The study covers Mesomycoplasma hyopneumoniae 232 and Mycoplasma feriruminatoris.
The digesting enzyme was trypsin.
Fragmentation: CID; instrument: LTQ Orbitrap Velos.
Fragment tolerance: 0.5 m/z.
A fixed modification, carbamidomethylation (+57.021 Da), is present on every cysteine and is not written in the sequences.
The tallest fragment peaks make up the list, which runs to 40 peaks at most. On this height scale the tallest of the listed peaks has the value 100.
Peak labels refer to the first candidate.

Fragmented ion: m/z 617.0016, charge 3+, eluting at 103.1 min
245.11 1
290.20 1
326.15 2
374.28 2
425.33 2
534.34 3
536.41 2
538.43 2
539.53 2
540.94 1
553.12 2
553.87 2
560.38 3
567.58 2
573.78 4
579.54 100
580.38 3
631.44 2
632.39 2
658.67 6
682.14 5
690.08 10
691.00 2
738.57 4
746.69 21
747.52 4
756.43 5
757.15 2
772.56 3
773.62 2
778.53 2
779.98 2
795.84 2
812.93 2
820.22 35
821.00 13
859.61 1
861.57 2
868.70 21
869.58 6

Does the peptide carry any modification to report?
Nope.

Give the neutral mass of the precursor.
Taking the proton mass 1.00728 off the m/z and then multiplying by 3 gives 1847.983 Da.

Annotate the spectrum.
560.38 = y5 | 631.44 = y6 +A | 778.53 = y7 +F | 690.08 = y12^2+ | 746.69 = y13^2+ +L | 820.22 = y14^2+ +F | 868.70 = y15^2+ +P | 579.54 = y15^3+ | 738.57 = b13^2+

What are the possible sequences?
{"IPFLTRVEDFAADINK": "almost certain, 99%"}

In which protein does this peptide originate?
P146 adhesin like-protein, p97 paralog (p146, Q5ZZM3, Mesomycoplasma hyopneumoniae), residues 205 to 220.